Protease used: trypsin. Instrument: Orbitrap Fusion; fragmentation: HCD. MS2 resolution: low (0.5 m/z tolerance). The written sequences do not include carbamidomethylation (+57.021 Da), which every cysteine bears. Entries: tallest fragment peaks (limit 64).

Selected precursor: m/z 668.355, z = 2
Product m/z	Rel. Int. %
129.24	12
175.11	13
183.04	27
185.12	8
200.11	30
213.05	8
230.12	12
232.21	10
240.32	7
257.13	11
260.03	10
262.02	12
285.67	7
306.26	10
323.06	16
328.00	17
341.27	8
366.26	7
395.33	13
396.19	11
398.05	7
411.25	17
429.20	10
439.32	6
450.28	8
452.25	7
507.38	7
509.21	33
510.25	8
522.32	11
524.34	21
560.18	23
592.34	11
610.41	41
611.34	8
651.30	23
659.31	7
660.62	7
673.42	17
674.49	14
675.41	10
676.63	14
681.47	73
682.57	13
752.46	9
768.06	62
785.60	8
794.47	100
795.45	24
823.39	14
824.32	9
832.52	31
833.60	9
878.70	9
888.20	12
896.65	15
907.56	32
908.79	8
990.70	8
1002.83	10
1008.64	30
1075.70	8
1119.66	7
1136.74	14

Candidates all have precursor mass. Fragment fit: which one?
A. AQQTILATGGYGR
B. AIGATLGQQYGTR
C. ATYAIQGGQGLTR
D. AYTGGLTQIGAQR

A: AQQTILATGGYGR. In terms of matched b and y ions, the counts are 16 for A, 3 for B, 1 for C and 2 for D.

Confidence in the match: secure
Peak annotations: y1 at 175.11, y2 at 232.21, y3 at 395.33, y4 at 452.25, y5 at 509.21, y6 at 610.41, y7 at 681.47, y7++ at 341.27, y8 at 794.47, y8++ at 398.05, y9 at 907.56, y10 at 1008.64, y11 at 1136.74, b2 at 200.11, b3 at 328.00, b4 at 429.20, y6-H2O at 592.34, y10-H2O at 990.70, y11-NH3 at 1119.66, b2-NH3 at 183.04, b4-H2O at 411.25, b5-H2O at 524.34, precursor-H2O++ at 659.31, y5 M+1 at 510.25, y6 M+1 at 611.34, y7 M+1 at 682.57, y8 M+1 at 795.45